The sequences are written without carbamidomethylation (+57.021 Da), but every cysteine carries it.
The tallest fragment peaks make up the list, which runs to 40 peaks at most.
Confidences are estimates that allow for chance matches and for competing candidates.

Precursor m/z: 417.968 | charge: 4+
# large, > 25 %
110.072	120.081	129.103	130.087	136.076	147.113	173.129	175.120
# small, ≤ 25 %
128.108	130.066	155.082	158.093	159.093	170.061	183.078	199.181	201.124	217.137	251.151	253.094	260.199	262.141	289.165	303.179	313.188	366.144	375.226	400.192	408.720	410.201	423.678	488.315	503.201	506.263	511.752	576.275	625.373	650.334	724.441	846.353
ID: (ac)-ADHHATNGVVHLIDK
Certainty: very likely, 85%
Lower-ranked matches: none in contention
Monoisotopic mass: 1667.8380 Da | Cleavages seen: 9 of 14 | From protein: Transforming growth factor-beta-induced protein ig-h3 (TGFBI, Q15582) | Protein positions: 220-234 | Protein's organism: Homo sapiens
Peak annotations:
147.11 y1
262.14 y2
375.23 y3
488.32 y4
625.37 y5
313.19 y5++
724.44 y6
366.14 b3
503.20 b4
846.35 b8
423.68 b8++
129.10 y1-H2O
130.09 y1-NH3
110.07 immonium H

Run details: The material is from Homo sapiens. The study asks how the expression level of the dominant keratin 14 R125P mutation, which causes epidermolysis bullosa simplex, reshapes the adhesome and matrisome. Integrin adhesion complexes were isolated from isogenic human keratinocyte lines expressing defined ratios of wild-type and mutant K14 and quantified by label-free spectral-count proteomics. Experimental condition: material: integrin adhesion complexes from keratinocytes; time: 72 h culture; extract: DTBP-crosslinked integrin adhesion complex isolation, in-gel trypsin digestion. The digestion used trypsin. Instrument of acquisition: Q Exactive HF.